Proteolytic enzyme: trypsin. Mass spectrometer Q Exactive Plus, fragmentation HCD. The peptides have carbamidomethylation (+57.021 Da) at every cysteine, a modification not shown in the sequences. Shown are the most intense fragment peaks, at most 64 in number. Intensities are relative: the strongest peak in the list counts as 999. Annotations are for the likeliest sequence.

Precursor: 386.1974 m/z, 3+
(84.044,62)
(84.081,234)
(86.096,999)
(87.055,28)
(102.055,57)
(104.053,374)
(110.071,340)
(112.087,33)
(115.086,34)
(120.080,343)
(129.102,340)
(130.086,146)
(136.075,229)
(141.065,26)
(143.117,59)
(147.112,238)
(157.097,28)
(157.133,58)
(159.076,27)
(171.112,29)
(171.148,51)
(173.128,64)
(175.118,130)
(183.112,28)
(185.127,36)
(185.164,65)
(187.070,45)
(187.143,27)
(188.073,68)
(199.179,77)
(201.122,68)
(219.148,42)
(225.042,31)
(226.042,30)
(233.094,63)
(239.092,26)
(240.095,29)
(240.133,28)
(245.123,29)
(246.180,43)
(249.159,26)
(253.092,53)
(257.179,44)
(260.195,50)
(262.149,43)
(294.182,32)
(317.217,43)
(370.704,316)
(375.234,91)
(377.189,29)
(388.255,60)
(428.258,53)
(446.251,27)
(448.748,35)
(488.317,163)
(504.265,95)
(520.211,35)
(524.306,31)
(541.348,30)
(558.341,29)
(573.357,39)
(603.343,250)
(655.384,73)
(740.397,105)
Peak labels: 175.118 y(1) | 262.149 y(2) | 375.234 y(3) | 488.317 y(4) | 603.343 y(5) | 740.397 y(6) | 370.704 y(6)^2+ | 448.748 y(8)^2+ | 245.123 y(2)-17 | 504.265 y(9)-18^2+ | 233.094 a(2) | 129.102 int. GV-28 | 157.097 int. GV | 159.076 int. EG-28 | 173.128 int. LS-28 | 183.112 int. LS-18 | 187.070 int. EG | 201.122 int. LS | 253.092 int. HD | 84.044 E-18 immonium | 86.096 L/I immonium | 102.055 E immonium | 104.053 M immonium | 110.071 H immonium | 112.087 R-17 immonium
Interpretation: MEGVHDILSR
Estimated confidence: 0.99
Modifications: none; Formula: C48H81N15O16S; Monoisotopic mass: 1155.5706 Da; Error: -0.2 ppm; Intensity explained: 60%; Bonds covered: 7 of 9; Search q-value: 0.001; Neutral mass: 1155.570 Da; Residues whose order the peaks leave open: M1-E2, G3-V4